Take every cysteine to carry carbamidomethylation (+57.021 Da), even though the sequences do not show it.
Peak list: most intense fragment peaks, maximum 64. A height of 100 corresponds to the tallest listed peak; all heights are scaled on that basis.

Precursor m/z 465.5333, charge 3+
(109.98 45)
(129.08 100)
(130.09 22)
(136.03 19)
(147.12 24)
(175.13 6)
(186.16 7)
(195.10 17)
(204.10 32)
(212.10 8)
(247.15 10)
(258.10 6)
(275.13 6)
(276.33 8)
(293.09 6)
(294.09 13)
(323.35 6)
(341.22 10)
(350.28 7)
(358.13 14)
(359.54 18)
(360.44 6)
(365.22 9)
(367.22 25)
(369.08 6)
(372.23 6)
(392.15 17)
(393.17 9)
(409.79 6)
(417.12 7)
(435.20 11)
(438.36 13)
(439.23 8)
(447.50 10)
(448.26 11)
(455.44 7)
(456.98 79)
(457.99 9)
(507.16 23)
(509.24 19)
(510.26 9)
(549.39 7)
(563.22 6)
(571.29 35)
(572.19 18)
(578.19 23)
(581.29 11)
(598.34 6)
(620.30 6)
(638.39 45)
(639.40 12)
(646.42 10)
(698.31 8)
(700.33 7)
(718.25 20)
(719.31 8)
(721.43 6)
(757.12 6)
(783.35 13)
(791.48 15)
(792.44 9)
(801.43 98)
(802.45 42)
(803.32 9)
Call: EKEDTDVADGCR
Confidence: confident, 99%
Other candidates: none close
Modifications: only the fixed ones | Calculated monoisotopic mass: 1393.5780 Da | Matched intensity: 13% | Protein: Protein AHNAK2 (AHNAK2, Q8IVF2) | Residues: 215-226 | Species: Homo sapiens
Fragment assignments:
(109.98 45) <none>
(129.08 100) <none>
(130.09 22) <none>
(136.03 19) <none>
(147.12 24) <none>
(175.13 6) <y(1)>
(186.16 7) <none>
(195.10 17) <none>
(204.10 32) <none>
(212.10 8) <none>
(247.15 10) <none>
(258.10 6) <b(2)>
(275.13 6) <none>
(276.33 8) <none>
(293.09 6) <none>
(294.09 13) <none>
(323.35 6) <none>
(341.22 10) <none>
(350.28 7) <none>
(358.13 14) <none>
(359.54 18) <b(6)(2+)>
(360.44 6) <none>
(365.22 9) <none>
(367.22 25) <none>
(369.08 6) <b(3)-H2O>
(372.23 6) <none>
(392.15 17) <y(3)>
(393.17 9) <none>
(409.79 6) <none>
(417.12 7) <none>
(435.20 11) <none>
(438.36 13) <none>
(439.23 8) <none>
(447.50 10) <y(8)(2+)>
(448.26 11) <none>
(455.44 7) <none>
(456.98 79) <none>
(457.99 9) <none>
(507.16 23) <y(4)>
(509.24 19) <none>
(510.26 9) <none>
(549.39 7) <none>
(563.22 6) <none>
(571.29 35) <none>
(572.19 18) <none>
(578.19 23) <y(5)>
(581.29 11) <none>
(598.34 6) <none>
(620.30 6) <none>
(638.39 45) <none>
(639.40 12) <none>
(646.42 10) <none>
(698.31 8) <none>
(700.33 7) <b(6)-H2O>
(718.25 20) <b(6)>
(719.31 8) <b(6) 13C>
(721.43 6) <none>
(757.12 6) <none>
(783.35 13) <none>
(791.48 15) <none>
(792.44 9) <none>
(801.43 98) <none>
(802.45 42) <none>
(803.32 9) <none>

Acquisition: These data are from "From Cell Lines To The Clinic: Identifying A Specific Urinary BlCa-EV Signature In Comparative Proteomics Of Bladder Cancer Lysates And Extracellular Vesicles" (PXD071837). Organism: Homo sapiens. The protease used was trypsin. Acquisition details: instrument Orbitrap Eclipse, fragmentation HCD. Low-resolution MS/MS; allow 0.5 m/z on fragment masses.